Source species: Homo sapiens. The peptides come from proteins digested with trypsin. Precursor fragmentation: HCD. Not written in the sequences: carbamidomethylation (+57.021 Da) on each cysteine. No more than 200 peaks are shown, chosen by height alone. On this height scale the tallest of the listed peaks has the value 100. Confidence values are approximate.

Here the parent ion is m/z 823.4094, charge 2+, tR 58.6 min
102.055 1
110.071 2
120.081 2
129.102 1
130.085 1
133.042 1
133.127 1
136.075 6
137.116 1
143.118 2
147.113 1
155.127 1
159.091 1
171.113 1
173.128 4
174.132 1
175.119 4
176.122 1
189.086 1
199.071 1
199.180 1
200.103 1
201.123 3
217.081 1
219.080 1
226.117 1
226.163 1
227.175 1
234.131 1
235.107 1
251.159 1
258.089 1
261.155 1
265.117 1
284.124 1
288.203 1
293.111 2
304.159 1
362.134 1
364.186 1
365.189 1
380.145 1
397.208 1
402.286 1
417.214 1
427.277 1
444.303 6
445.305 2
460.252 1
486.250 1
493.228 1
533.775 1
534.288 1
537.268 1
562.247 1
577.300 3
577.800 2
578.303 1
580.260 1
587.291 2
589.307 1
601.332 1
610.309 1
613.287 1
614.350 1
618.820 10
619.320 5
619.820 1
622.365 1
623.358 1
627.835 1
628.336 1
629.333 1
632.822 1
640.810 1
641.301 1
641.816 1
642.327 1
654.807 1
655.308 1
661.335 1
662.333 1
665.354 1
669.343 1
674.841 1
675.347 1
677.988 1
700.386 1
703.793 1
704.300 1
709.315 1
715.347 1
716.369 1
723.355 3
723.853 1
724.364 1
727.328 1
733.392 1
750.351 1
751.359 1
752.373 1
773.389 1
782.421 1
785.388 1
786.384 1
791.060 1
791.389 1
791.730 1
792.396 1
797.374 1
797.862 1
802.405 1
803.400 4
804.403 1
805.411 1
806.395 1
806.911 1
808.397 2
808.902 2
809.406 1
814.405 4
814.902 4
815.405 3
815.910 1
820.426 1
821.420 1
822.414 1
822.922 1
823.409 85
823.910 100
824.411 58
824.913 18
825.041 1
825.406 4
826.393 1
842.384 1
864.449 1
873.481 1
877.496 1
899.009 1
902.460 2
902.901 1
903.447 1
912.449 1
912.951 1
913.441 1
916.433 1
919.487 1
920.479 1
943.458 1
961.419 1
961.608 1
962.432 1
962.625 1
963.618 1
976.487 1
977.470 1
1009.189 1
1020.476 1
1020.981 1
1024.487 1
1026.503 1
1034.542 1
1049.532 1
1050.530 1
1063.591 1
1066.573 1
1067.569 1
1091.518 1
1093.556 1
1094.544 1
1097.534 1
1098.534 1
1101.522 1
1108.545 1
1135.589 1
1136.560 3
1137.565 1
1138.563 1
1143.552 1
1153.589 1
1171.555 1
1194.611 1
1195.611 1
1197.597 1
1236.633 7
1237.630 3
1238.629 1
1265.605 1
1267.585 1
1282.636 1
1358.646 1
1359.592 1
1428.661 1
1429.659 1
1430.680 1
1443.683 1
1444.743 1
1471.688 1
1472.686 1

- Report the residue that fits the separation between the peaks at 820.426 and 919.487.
  Delta = 99.061; match: valine (V) (residue mass 99.068).

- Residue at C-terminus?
  Arginine [R].

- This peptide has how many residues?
  It has 14 residues.

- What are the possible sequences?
  SLYESFVSSSDRLR (99%)

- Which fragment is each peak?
  175.119: y1; 288.203: y2; 444.303: y3; 733.392: y6; 820.426: y7; 919.487: y8; 460.252: y8^2+; 1153.589: y10; 577.300: y10^2+; 1282.636: y11; 723.355: y12^2+; 201.123: b2; 364.186: b3; 493.228: b4; 580.260: b5; 727.328: b6; 826.393: b7; 1471.688: b13; 427.277: y3-17; 629.333: y5-17; 716.369: y6-17; 803.400: y7-17; 902.460: y8-17; 1049.532: y9-17; 1135.589: y10-18; 1136.560: y10-17; 1265.605: y11-17; 632.822: y11-18^2+; 1428.661: y12-17; 562.247: b5-18; 709.315: b6-18; 173.128: a2; 814.405: prec-18^2+; 823.409: prec^2+; 189.086: internal ES-28; 199.071: internal ES-18; 217.081: internal ES; 235.107: internal SF; 265.117: internal YE-28; 293.111: internal YE; 362.134: internal YES-18; 380.145: internal YES; 102.055: imm E; 120.081: imm F; 136.075: imm Y; 174.132: a2 isotope; 176.122: y1 isotope; 365.189: b3 isotope; 445.305: y3 isotope; 577.800: y10^2+ isotope; 578.303: y10^2+ 2nd isotope; 723.853: y12^2+ isotope; 804.403: y7-17 isotope; 805.411: y7-17 2nd isotope; 814.902: prec-18^2+ isotope; 815.405: prec-18^2+ 2nd isotope; 815.910: prec-18^2+ 3rd isotope; 823.910: prec^2+ isotope; 824.411: prec^2+ 2nd isotope; 824.913: prec^2+ 3rd isotope; 1050.530: y9-17 isotope; 1137.565: y10-17 isotope; 1138.563: y10-17 2nd isotope; 1429.659: y12-17 isotope; 1472.686: b13 isotope

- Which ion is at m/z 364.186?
  m/z 364.186 is identified as b3, representing the first 3 residues (SLY), charge 1+.

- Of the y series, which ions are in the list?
  y1, y2, y3, y6, y7, y8, y10, y11 and y12.

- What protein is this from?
  Negative elongation factor E (NELFE, P18615), residues 131 to 144.

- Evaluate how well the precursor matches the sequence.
  With a calculated m/z of 823.4127, the error comes to -3.9 ppm.